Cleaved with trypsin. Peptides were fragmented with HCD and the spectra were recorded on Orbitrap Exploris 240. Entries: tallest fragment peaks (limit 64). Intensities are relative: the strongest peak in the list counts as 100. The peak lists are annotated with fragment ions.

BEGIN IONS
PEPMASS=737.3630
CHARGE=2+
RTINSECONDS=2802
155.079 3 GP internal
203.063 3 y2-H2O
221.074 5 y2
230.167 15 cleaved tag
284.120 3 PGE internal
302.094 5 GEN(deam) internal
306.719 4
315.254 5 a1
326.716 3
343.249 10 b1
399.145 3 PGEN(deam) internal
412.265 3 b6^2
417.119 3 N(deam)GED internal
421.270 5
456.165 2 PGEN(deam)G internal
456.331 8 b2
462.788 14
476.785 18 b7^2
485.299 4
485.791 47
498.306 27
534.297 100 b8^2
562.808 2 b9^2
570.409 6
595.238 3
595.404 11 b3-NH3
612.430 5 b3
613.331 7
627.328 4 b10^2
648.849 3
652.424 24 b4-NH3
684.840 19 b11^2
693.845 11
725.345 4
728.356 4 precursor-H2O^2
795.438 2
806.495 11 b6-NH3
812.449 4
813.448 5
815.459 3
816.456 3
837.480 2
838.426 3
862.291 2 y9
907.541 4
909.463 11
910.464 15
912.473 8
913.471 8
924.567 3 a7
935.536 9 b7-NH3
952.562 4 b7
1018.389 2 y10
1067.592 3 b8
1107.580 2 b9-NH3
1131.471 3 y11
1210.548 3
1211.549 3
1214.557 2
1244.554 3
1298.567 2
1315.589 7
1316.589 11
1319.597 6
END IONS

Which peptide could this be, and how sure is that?
(tmt)-LIRGPGEN(deam)GEDS 0.99